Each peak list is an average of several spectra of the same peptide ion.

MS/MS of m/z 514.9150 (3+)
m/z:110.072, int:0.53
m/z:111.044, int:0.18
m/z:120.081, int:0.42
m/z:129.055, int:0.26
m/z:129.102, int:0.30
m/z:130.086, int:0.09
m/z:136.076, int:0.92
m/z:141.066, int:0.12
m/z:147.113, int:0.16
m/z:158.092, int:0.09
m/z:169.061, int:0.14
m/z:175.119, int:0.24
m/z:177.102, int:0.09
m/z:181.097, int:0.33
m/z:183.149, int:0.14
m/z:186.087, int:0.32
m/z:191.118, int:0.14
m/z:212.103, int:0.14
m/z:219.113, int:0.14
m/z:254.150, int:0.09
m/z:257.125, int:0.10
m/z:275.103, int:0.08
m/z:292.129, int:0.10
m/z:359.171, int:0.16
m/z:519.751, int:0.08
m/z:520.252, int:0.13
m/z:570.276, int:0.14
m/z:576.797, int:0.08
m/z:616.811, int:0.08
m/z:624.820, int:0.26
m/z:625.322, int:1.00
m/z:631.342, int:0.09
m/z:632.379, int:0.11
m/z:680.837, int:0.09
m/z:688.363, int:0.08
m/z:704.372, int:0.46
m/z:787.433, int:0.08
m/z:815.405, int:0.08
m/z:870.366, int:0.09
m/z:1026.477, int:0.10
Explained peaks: 147.113 y1, 870.366 y7, 570.276 y10 2+, 186.087 b2, 257.125 b3, 129.102 y1-H2O, 130.086 y1-NH3, 169.061 b2-NH3, 158.092 a2, 110.072 imm. H, 120.081 imm. F
First choice: ANAFLGVC(cam)HSMAHK [fairly confident, 90%]
Modified residues: carbamidomethylation on C8
Theoretical neutral mass: 1541.7231 Da
Matched intensity: 29%
Protein match: Bifunctional aldehyde-alcohol dehydrogenase AdhE (adhE, P0A9Q7)
Position in protein: 715-728
Species: Escherichia coli

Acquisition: The biological material was derived from Escherichia coli. Note that fragmentation was by HCD.